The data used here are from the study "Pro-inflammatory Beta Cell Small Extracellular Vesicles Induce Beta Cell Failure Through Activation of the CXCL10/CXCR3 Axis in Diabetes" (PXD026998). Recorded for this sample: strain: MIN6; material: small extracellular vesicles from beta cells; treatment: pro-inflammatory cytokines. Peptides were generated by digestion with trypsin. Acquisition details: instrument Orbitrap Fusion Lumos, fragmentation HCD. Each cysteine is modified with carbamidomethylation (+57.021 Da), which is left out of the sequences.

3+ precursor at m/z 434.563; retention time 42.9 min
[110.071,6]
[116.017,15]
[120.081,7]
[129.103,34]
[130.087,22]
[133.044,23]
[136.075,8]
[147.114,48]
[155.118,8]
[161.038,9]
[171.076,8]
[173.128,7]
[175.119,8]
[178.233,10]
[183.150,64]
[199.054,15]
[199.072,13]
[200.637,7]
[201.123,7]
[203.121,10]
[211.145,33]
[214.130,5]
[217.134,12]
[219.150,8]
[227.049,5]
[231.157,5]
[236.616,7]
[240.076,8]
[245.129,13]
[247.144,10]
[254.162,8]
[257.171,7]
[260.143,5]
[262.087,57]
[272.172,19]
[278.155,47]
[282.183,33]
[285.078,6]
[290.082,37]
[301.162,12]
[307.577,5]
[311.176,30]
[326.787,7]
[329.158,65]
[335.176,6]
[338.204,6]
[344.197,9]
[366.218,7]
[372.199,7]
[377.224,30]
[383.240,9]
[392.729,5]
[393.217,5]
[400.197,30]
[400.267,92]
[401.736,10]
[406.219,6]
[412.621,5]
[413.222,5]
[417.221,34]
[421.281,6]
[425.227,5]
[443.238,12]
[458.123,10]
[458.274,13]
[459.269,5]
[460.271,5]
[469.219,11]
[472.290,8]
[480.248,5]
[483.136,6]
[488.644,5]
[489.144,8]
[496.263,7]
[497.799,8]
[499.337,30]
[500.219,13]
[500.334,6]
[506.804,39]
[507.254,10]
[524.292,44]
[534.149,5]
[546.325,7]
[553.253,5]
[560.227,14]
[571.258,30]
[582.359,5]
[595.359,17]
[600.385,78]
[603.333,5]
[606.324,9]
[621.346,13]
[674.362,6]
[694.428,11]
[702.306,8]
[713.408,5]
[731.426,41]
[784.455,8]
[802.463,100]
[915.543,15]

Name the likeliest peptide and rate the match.
1. CEPIAMTVPRK (99%)

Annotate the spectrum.
147.11 → y1 +K
400.27 → y3 +PR
200.64 → y3++
499.34 → y4 +V
600.39 → y5 +T
731.43 → y6 +M
366.22 → y6++
802.46 → y7 +A
401.74 → y7++
915.54 → y8 +I
458.27 → y8++
506.80 → y9++ +P
338.20 → y9+++
290.08 → b2 +CE
500.22 → b4 +PI
571.26 → b5 +A
702.31 → b6 +M
129.10 → y1-H2O
130.09 → y1-NH3
383.24 → y3-NH3
713.41 → y6-H2O
784.46 → y7-H2O
392.73 → y7-H2O++
393.22 → y7-NH3++
497.80 → y9-H2O++
553.25 → b5-H2O
133.04 → a1
262.09 → a2
173.13 → int(TV-CO)
183.15 → int(PI-CO)
201.12 → int(TV)
211.15 → int(PI)
254.16 → int(PR)
282.18 → int(PIA)
413.22 → int(PIAM)
417.22 → int(IAMT)